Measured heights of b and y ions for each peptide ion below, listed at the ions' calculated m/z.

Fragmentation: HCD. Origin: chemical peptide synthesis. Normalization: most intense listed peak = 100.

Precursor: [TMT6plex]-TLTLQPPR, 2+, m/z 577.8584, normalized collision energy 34
175.119 45 y1
272.172 7 y2
331.218 33 b1
369.224 65 y3
444.302 20 b2
497.283 9 y4
545.350 34 b3
610.367 11 y5
658.434 46 b4
711.415 24 y6
786.492 100 b5
824.499 30 y7

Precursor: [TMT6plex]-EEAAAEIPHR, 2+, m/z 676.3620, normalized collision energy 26
175.119 66 y1
359.213 23 b1
409.231 36 y3
488.255 31 b2
522.315 94 y4
559.292 18 b3
589.306 4 b9²⁺
630.330 12 b4
651.357 9 y5
701.367 14 b5
722.394 9 y6
793.432 14 y7
830.409 100 b6
864.469 29 y8
943.493 56 b7
993.511 24 y9
1177.605 32 b9

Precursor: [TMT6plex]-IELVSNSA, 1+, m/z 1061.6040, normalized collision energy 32
343.254 27 b1
472.297 80 b2
585.381 100 b3
684.449 67 b4
771.481 32 b5
885.524 15 b6
972.556 13 b7

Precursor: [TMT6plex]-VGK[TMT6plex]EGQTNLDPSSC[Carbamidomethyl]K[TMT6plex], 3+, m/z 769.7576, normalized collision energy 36
329.239 8 b1
372.263 1 b3²⁺
376.276 11 y1
386.260 2 b2
404.215 8 y5²⁺
436.784 8 b4²⁺
465.295 3 b5²⁺
529.324 12 b6²⁺
536.306 9 y2
579.848 9 b7²⁺
623.338 15 y3
636.869 34 b8²⁺
693.411 10 b9²⁺
710.370 12 y4
743.518 1 b3
750.925 84 b10²⁺
799.451 1 b11²⁺
807.423 100 y5
842.967 1 b12²⁺
872.561 2 b4
922.450 15 y6
929.582 2 b5
990.017 5 y14²⁺
1035.534 4 y7
1057.641 3 b6
1149.577 3 y8
1158.688 1 b7
1250.625 3 y9
1272.731 6 b8
1385.815 2 b9
1435.705 2 y11
1500.842 8 b10